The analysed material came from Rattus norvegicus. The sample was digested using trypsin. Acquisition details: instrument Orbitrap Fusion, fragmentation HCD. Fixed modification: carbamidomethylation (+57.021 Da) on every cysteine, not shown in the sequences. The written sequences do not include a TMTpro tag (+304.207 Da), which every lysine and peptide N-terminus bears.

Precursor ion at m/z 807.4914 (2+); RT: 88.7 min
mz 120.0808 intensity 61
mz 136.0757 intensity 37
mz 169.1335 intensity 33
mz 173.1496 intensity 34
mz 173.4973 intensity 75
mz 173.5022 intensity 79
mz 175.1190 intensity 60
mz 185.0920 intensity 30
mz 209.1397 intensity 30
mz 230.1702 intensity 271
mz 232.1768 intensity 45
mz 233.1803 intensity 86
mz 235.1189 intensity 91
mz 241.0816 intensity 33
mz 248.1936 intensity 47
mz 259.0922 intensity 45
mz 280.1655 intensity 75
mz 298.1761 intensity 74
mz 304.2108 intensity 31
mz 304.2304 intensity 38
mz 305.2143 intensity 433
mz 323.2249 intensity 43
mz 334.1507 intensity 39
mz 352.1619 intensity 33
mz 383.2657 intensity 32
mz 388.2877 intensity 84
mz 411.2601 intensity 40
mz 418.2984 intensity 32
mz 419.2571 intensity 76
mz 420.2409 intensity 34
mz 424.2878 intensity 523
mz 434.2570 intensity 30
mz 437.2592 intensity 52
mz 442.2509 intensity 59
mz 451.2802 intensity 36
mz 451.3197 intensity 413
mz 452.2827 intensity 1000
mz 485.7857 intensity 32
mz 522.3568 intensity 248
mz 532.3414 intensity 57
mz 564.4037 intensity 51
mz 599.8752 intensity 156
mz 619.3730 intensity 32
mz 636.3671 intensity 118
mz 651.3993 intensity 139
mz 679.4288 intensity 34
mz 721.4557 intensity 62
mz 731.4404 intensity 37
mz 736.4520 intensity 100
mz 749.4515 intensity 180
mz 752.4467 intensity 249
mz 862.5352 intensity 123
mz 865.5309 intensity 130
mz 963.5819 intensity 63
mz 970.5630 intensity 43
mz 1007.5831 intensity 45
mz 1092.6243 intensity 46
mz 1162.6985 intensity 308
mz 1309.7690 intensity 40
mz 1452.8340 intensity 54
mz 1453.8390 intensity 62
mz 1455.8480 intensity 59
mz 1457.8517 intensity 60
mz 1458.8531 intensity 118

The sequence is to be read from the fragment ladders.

For precursor m/z 807.4914 and charge 2+: neutral mass 1612.968 Da.

y series, C-terminal end first, starting from the mass of water plus a proton (19.018):
y1 451.3197: +432.3019 = K(+304.21)
y2 522.3568: +71.0371 = A
y3 651.3993: +129.0425 = E
y4 752.4467: +101.0474 = T
y5 865.5309: +113.0842 = L/I
y ion 1162.6985: +297.1676 = an unresolved gap
Between the last y ion and the whole peptide (MH+): 451.28 = F with the terminal +304.21

b ladder as read from the N-terminus, with a proton (1.007) as the base:
b1 452.2827: +451.2754 = F with the terminal +304.21
b3 636.3671: +184.0844 = a gap, perhaps P + S
b4 749.4515: +113.0844 = L/I
b5 862.5352: +113.0837 = L/I
b6 963.5819: +101.0467 = T
b7 1092.6243: +129.0424 = E
From the last b ion up to MH+ less water: 503.34 = a gap, perhaps A + K(+304.21)

Together the steps give F(184.0844 Da)LLTEAK, with each open stretch written as its mass. Each L may be isoleucine.

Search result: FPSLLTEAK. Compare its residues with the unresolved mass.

184.0844: PS, 184.085 by calculation
Whole peptide: calculated 1612.969 Da, measured 1612.968.

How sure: almost certain
Marked peaks: 451.3197 = y_1, 522.3568 = y_2, 651.3993 = y_3, 752.4467 = y_4, 865.5309 = y_5, 1162.6985 = y_8, 452.2827 = b_1, 636.3671 = b_3, 749.4515 = b_4, 862.5352 = b_5, 963.5819 = b_6, 1092.6243 = b_7, 731.4404 = b_4-H2O, 424.2878 = a_1, 721.4557 = a_4, 185.0920 = PS internal, 280.1655 = PSL-H2O internal, 298.1761 = PSL internal, 411.2601 = PSLL internal, 120.0808 = F immonium, 305.2143 = tag ion